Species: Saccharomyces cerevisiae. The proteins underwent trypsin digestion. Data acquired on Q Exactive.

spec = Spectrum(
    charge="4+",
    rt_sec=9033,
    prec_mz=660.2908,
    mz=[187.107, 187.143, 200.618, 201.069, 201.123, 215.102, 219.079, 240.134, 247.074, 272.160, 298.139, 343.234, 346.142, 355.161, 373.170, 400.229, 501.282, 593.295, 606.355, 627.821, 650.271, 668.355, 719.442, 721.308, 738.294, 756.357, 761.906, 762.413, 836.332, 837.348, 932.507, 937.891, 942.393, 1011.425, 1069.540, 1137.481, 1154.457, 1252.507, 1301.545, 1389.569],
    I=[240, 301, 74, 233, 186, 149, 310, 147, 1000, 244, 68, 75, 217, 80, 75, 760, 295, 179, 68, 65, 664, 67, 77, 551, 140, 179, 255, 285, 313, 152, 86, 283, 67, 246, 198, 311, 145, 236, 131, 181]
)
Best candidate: MDVTGLFGGSFHHDGPFDAC[Methylthio]TPQR
Est. probability: 0.90
Chemical formula: C114H164N32O35S3 | Precursor mass error: +5.4 ppm | Explained intensity: 69% | Backbone bonds with an ion: 13 of 23 | Order not fixed by the main ion series: M1-D2, T4-L6, G8-S10, F11-H12, G15-F17, P22-R24
Fragment annotation:
internal DV-CO: 187.11
y3(2+): 200.62
internal VT: 201.12
internal DV: 215.10
a2: 219.08
b2: 247.07
internal TGL: 272.16
b3: 346.14
internal DVTG: 373.17
y3: 400.23
y4: 501.28
y5: 650.27
y6: 721.31
y7: 836.33
y14(2+): 837.35
y17(2+): 937.89
y18(2+): 1011.43
y10: 1137.48
y11: 1252.51
y12: 1389.57